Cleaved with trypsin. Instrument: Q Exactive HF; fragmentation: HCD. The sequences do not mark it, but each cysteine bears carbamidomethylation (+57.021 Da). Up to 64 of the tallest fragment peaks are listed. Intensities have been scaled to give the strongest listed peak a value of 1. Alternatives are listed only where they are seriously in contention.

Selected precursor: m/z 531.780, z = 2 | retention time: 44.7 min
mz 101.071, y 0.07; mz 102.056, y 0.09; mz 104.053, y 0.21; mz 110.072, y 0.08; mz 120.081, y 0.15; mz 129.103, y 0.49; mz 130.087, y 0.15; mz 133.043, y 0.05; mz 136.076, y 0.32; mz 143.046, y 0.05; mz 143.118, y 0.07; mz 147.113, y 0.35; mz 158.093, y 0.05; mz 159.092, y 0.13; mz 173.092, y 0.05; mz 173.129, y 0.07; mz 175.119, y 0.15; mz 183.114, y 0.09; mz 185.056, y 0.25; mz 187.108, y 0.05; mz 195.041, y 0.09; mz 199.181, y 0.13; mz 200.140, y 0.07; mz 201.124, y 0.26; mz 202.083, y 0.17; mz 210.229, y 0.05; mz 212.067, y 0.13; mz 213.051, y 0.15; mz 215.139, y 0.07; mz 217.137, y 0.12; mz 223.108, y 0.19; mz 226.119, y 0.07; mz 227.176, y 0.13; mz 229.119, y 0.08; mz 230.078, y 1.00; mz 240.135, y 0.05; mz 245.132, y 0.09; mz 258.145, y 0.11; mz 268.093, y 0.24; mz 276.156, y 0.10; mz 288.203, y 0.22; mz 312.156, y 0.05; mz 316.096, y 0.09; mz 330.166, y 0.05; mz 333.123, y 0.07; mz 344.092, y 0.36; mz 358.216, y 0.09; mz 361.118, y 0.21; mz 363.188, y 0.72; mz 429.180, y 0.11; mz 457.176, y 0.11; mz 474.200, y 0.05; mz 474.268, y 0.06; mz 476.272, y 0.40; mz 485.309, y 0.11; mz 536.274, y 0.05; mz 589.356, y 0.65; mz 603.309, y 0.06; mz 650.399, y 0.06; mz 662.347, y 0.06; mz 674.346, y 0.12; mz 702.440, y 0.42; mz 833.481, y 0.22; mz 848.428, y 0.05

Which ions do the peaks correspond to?
102.056: imm E, 104.053: imm M, 129.103: y1-H2O, 130.087: y1-NH3, 147.113: y1, 173.129: int(IS-CO), 183.114: int(IS-H2O), 199.181: int(LL-CO), 201.124: int(IS), 202.083: a2, 212.067: b2-H2O, 213.051: b2-NH3, 217.137: int(ML-CO), 227.176: int(LL), 230.078: b2, 245.132: int(ML), 258.145: y2-H2O, 276.156: y2, 312.156: int(ISE-H2O), 330.166: int(ISE), 333.123: a3, 344.092: b3-NH3, 358.216: int(MLL), 361.118: b3, 363.188: y3, 457.176: b4-NH3, 474.200: b4, 474.268: y8²⁺, 476.272: y4, 589.356: y5, 702.440: y6, 833.481: y7

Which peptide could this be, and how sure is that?
DNMLLISEK
Assignment confidence: confident, 99%